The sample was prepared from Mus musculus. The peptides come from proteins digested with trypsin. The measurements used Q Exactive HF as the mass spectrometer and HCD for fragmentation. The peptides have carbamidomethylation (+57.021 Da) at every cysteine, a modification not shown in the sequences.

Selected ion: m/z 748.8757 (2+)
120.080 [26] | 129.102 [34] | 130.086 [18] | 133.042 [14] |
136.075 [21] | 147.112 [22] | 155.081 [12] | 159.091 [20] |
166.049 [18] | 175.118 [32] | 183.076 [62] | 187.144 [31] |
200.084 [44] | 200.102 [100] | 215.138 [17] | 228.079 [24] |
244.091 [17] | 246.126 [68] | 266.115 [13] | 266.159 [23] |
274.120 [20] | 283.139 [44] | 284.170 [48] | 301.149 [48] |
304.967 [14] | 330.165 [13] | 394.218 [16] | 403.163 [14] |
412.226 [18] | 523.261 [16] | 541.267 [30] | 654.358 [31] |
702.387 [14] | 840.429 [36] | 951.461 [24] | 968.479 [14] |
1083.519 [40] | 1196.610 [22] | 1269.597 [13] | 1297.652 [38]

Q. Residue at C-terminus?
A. The residue is lysine (K).

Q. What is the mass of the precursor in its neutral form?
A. That works out to 1495.737 Da: (m/z − 1.00728) × 2.

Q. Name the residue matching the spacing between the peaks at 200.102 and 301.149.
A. For a gap of 101.047, the match is threonine (T), with residue mass 101.048.

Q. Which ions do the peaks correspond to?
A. 147.112 is y1 +K; 284.170 is y2 +H; 412.226 is y3 +Q; 541.267 is y4 +E; 654.358 is y5 +L; 840.429 is y6 +W; 968.479 is y7 +Q; 1083.519 is y8 +D; 1196.610 is y9 +L; 1297.652 is y10 +T; 200.102 is b2 +AQ; 301.149 is b3 +T; 129.102 is y1-H2O; 130.086 is y1-NH3; 266.159 is y2-H2O; 394.218 is y3-H2O; 523.261 is y4-H2O; 951.461 is y7-NH3; 183.076 is b2-NH3; 283.139 is b3-H2O; 187.144 is int TL-CO; 215.138 is int TL; 244.091 is int DQ; 330.165 is int TLD; 159.091 is Imm-W

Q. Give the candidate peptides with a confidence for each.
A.
1. AQTLDQWLEQHK 99%

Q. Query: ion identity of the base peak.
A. m/z 200.102 represents b2, namely the first 2 residues (AQ), charge 1+.

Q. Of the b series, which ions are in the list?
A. b2 and b3.